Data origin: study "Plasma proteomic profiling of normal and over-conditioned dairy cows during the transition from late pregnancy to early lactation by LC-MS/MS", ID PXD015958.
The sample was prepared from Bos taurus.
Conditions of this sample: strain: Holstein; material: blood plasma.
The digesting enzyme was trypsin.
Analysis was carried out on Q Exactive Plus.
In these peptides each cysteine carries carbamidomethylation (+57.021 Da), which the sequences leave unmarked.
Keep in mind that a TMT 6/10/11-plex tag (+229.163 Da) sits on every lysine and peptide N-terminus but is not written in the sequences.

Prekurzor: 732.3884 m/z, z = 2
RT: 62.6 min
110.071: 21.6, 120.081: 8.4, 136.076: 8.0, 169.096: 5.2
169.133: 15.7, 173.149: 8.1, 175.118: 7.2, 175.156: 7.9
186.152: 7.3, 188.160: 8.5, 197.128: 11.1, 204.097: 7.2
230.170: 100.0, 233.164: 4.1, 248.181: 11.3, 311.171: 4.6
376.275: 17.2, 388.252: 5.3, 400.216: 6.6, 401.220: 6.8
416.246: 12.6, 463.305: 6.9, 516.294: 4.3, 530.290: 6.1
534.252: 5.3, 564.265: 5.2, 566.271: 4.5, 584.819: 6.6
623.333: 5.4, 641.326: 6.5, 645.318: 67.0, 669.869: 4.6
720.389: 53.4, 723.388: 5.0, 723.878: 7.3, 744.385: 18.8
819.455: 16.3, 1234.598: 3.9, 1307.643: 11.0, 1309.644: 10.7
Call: WNDVPCSK [firm, 99%]
Mods: only the fixed ones
Precursor mass error: -1.5 ppm
Cleavages seen: 7 of 7
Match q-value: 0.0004
Precursor neutral mass: 1462.762 Da
Order not shown by the fragments: none
Peak identities: int. VP-CO 169.133, int. VP 197.128, cleaved tag 230.170, y1+ 376.275, a1+ 388.252, b1+ 416.246, y2+ 463.305, b2+ 530.290, y3+ 623.333, b3+ 645.318, y4+ 720.389, precursor-H2O++ 723.388, precursor-NH3++ 723.878, b4+ 744.385, y5+ 819.455